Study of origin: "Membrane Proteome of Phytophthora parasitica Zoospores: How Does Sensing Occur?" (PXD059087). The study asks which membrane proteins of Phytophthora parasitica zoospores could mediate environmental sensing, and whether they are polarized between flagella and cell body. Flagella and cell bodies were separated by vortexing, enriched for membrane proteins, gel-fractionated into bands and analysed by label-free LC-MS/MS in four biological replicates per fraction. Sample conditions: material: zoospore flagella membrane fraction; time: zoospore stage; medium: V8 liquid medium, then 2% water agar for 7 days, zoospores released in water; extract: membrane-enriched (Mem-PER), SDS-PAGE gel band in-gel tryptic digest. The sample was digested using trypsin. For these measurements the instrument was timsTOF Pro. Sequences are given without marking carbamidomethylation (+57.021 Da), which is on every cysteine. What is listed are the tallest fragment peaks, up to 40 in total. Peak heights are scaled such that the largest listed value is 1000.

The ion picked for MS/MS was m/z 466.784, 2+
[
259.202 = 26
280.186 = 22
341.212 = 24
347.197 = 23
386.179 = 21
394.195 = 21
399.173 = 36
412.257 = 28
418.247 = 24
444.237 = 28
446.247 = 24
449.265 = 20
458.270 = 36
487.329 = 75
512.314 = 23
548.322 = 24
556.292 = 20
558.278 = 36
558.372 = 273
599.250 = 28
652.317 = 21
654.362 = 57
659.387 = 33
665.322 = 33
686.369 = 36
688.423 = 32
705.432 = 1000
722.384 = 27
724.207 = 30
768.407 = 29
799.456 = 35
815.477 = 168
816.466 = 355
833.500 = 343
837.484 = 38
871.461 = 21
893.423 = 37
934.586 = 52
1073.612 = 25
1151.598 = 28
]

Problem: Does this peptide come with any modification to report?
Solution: Nope.

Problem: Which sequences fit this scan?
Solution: VQFANLLK
Match confidence: very strong

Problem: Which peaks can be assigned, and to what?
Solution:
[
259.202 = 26 [?]
280.186 = 22 [?]
341.212 = 24 [?]
347.197 = 23 [?]
386.179 = 21 [?]
394.195 = 21 [?]
399.173 = 36 [?]
412.257 = 28 [?]
418.247 = 24 [?]
444.237 = 28 [?]
446.247 = 24 [b4]
449.265 = 20 [?]
458.270 = 36 [prec-NH3(2+)]
487.329 = 75 [y4]
512.314 = 23 [?]
548.322 = 24 [?]
556.292 = 20 [?]
558.278 = 36 [?]
558.372 = 273 [y5]
599.250 = 28 [?]
652.317 = 21 [?]
654.362 = 57 [?]
659.387 = 33 [?]
665.322 = 33 [?]
686.369 = 36 [?]
688.423 = 32 [y6-NH3]
705.432 = 1000 [y6]
722.384 = 27 [?]
724.207 = 30 [?]
768.407 = 29 [?]
799.456 = 35 [?]
815.477 = 168 [?]
816.466 = 355 [y7-NH3]
833.500 = 343 [y7]
837.484 = 38 [?]
871.461 = 21 [?]
893.423 = 37 [?]
934.586 = 52 [?]
1073.612 = 25 [?]
1151.598 = 28 [?]
]

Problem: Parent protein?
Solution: Uncharacterized protein (L914_10896, W2N7I2), residues 1060 to 1067 (not unique: other genes encoding it, 4).

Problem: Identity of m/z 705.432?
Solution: m/z 705.432 is due to y6, that is, the last 6 residues (FANLLK), charge 1+.

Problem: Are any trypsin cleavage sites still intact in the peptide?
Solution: Zero.

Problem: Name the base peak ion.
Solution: The annotation at m/z 705.432 is y6, which stands for the last 6 residues (FANLLK), charge 1+.